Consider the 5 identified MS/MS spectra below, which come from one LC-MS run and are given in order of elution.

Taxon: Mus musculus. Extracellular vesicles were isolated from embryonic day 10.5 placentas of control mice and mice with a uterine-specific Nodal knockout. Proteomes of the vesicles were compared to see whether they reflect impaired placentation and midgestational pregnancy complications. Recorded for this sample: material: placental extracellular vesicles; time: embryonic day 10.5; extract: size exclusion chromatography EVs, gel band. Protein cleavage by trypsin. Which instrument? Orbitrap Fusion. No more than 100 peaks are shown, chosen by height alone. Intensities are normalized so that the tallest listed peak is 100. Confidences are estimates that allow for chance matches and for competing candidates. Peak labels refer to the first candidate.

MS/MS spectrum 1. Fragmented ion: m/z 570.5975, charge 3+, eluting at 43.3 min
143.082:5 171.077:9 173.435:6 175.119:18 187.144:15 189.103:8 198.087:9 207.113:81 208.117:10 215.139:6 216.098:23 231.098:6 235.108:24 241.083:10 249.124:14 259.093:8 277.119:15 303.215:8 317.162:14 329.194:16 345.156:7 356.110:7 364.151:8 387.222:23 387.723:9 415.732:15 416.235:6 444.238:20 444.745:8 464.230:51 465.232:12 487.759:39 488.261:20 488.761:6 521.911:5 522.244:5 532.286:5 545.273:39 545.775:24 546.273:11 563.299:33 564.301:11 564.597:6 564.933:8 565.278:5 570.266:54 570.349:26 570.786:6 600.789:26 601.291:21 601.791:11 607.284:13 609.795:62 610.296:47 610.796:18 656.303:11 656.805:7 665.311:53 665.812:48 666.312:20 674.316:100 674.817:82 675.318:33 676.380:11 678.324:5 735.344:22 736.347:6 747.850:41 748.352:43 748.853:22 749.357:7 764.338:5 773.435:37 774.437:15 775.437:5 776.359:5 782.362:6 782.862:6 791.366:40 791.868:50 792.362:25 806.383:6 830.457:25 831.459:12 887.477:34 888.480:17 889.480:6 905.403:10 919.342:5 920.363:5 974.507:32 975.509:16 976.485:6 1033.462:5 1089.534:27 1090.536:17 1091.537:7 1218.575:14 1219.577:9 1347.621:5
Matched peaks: y1 (175.119), y2 (303.215), y3 (464.230), y4 (563.299), y5 (676.380), y6 (773.435), y6++ (387.222), y7 (830.457), y7++ (415.732), y8 (887.477), y8++ (444.238), y9 (974.507), y9++ (487.759), y10 (1089.534), y10++ (545.273), y11 (1218.575), y11++ (609.795), y12 (1347.621), y12++ (674.316), y13++ (747.850), y14++ (791.366), b3 (216.098), y11-H2O++ (600.789), y12-H2O++ (665.311), y14-H2O++ (782.362), b3-H2O (198.087), b4-H2O (345.156), b10-H2O (919.342), prec-H2O+++ (564.597), internal SF-CO (207.113), internal EE-CO (231.098), internal SF (235.108), internal EE-H2O (241.083), internal FE-CO (249.124), internal EE (259.093), internal FE (277.119), internal SFE (364.151), internal SF-CO M+1 (208.117), y6++ M+1 (387.723), y7++ M+1 (416.235), y8++ M+1 (444.745), y3 M+1 (465.232), y9++ M+1 (488.261), y9++ M+2 (488.761), y10++ M+1 (545.775), y10++ M+2 (546.273), y4 M+1 (564.301), prec-H2O+++ M+1 (564.933), y11-H2O++ M+1 (601.291), y11-H2O++ M+2 (601.791), y11++ M+1 (610.296), y11++ M+2 (610.796), y12-H2O++ M+1 (665.812), y12-H2O++ M+2 (666.312), y12++ M+1 (674.817), y12++ M+2 (675.318), y13++ M+1 (748.352), y13++ M+2 (748.853), y13++ M+3 (749.357), y6 M+1 (774.437), y6 M+2 (775.437), y14-H2O++ M+1 (782.862), y14++ M+1 (791.868), y14++ M+2 (792.362), y7 M+1 (831.459), y8 M+1 (888.480), y8 M+2 (889.480), y9 M+1 (975.509), y10 M+1 (1090.536), y10 M+2 (1091.537), y11 M+1 (1219.577)
Likeliest peptide: GASFEEDSGGPLVC[+58.0055]KR (0.90)
Source protein: Granzyme C (Gzmc, P08882)

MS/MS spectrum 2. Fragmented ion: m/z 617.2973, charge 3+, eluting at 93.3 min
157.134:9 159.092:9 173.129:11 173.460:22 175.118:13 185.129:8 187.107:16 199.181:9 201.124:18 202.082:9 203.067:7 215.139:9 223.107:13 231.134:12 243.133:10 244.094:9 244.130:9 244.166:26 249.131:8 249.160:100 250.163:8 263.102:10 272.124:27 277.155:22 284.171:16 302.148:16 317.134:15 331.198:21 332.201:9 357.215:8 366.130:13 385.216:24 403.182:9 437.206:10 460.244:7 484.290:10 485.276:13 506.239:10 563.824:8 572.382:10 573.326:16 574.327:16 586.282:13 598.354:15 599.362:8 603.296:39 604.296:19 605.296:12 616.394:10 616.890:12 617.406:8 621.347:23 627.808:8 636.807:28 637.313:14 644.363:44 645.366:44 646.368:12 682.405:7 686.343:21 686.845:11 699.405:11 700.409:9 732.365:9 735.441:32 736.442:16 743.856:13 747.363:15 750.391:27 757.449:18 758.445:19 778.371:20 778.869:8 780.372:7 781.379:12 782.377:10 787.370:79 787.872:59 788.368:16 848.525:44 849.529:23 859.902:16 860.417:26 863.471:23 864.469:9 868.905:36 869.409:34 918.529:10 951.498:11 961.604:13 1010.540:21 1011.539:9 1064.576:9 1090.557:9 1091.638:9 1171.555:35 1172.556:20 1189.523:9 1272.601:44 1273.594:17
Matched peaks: y2 (284.171), y3 (385.216), y4 (484.290), y5 (621.347), y6 (750.391), y7 (863.471), y8 (1010.540), y9 (1171.555), y9++ (586.282), y10 (1272.601), y10++ (636.807), y11++ (686.343), y12++ (743.856), y13++ (787.370), y14++ (868.905), b2 (277.155), y10-H2O++ (627.808), y13-H2O++ (778.371), y14-H2O++ (859.902), a2 (249.160), internal VT-CO (173.129), internal VT (201.124), internal SD (203.067), internal LE-CO (215.139), internal LE (243.133), internal YSD (366.130), internal SDVT (403.182), a2 M+1 (250.163), y10++ M+1 (637.313), y11++ M+1 (686.845), y13-H2O++ M+1 (778.869), y13++ M+1 (787.872), y13++ M+2 (788.368), y14-H2O++ M+1 (860.417), y7 M+1 (864.469), y14++ M+1 (869.409), y8 M+1 (1011.539), y9 M+1 (1172.556), y10 M+1 (1273.594)
Likeliest peptide: IYSDVTC[+58.0055]FLEHVTHK (0.90)
Source protein: Alpha-mannosidase 2 (Man2a1, P27046)

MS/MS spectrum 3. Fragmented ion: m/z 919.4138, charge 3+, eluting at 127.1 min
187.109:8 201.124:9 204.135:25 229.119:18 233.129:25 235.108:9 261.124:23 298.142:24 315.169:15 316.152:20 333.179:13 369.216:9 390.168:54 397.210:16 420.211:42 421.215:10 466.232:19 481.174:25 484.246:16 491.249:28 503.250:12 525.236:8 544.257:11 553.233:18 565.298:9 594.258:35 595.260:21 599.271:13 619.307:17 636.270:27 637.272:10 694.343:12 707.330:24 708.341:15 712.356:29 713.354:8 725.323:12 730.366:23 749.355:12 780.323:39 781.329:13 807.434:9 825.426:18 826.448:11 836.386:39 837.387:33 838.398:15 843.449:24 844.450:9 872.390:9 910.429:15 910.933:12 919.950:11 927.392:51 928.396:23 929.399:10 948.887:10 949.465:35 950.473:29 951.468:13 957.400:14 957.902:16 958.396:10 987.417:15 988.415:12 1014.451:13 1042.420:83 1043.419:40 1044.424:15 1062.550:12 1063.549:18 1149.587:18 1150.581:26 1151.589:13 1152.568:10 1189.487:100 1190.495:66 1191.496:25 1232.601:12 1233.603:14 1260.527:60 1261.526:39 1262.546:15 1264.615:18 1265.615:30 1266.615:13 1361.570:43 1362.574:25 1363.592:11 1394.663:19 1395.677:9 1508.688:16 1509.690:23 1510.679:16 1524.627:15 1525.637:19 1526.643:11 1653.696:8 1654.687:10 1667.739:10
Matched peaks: y2 (204.135), y3 (333.179), y4 (420.211), y5 (491.249), y6 (619.307), y7 (780.323), y8 (927.392), y9 (1042.420), y10 (1189.487), y11 (1260.527), y12 (1361.570), y13 (1524.627), y14 (1653.696), y16++ (957.400), b2 (229.119), b3 (316.152), b7 (730.366), b8 (843.449), b11 (1232.601), y2-NH3 (187.109), y3-H2O (315.169), y16-NH3++ (948.887), b3-H2O (298.142), b4-H2O (397.210), b7-H2O (712.356), a2 (201.124), internal PY-CO (233.129), internal PY (261.124), internal PYE (390.168), internal LPYE (503.250), internal PYEY (553.233), internal PYEYTA (725.323), y4 M+1 (421.215), b7-H2O M+1 (713.354), y7 M+1 (781.329), b8 M+1 (844.450), y8 M+1 (928.396), y8 M+2 (929.399), y16++ M+1 (957.902), y16++ M+2 (958.396), y9 M+1 (1043.419), y9 M+2 (1044.424), y10 M+1 (1190.495), y10 M+2 (1191.496), b11 M+1 (1233.603), y11 M+1 (1261.526), y11 M+2 (1262.546), y12 M+1 (1362.574), y12 M+2 (1363.592), y13 M+1 (1525.637), y13 M+2 (1526.643), y14 M+1 (1654.687)
Likeliest peptide: LDSVESVLPYEYTAFDFC[+58.0055]QASEGK (0.90)
Source protein: Transmembrane 9 superfamily member 2 (Tm9sf2, P58021)

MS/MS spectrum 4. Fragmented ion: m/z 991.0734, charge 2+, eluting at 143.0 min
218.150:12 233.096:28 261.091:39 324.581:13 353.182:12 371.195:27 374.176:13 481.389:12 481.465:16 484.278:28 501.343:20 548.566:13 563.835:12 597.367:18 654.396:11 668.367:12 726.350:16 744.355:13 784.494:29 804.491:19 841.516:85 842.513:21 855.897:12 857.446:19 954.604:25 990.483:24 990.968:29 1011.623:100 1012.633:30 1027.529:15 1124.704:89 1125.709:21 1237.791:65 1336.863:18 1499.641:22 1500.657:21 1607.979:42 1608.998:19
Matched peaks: y2 (218.150), y5 (501.343), y8 (784.494), y9 (841.516), y10 (954.604), y11 (1011.623), y12 (1124.704), y13 (1237.791), y14 (1336.863), y17 (1607.979), y17++ (804.491), b2 (261.091), b3 (374.176), b7 (744.355), b8 (857.446), b7-H2O (726.350), a2 (233.096), internal PSSV (371.195), internal PSSVI (484.278), internal PSSVII (597.367), y9 M+1 (842.513), y11 M+1 (1012.633), y12 M+1 (1125.709), y17 M+1 (1608.998)
Likeliest peptide: C[+58.0055]VLPSSVIIGLGPSVLGLAK (0.90)
Source protein: Protein RRP5 homolog (Pdcd11, Q6NS46)

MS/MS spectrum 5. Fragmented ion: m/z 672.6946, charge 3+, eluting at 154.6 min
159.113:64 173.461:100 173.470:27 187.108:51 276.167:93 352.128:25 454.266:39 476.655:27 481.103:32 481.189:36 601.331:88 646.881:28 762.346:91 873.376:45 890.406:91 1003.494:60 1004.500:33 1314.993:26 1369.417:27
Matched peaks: y2 (276.167), y5 (601.331), y6 (762.346), y7 (890.406), y8 (1003.494), b2 (187.108), y7-NH3 (873.376), b5-H2O (454.266), a2 (159.113), y8 M+1 (1004.500)
Likeliest peptide: SVATLILDSLLQC[+58.0055]PIDTR (0.90)
Source protein: Actin-related protein 10 (Actr10, Q9QZB7)